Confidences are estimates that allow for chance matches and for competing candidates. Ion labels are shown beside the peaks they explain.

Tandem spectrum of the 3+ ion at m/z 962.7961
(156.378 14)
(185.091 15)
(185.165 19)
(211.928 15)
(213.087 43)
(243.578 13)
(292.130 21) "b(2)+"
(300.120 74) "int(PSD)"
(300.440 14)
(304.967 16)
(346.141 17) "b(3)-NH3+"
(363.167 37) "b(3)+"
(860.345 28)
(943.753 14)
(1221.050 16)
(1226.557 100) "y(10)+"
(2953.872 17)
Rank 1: QYALPGNYEPSDLVIPDVEFSFEEK [tentative, 60%]
Observed mass: 2885.366 Da

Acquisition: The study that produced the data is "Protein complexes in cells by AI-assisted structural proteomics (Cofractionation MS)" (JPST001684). Species: Bacillus subtilis subsp. subtilis str. 168. Recorded for this sample: strain: 168. Digested with trypsin. Instrument for these spectra: Q Exactive.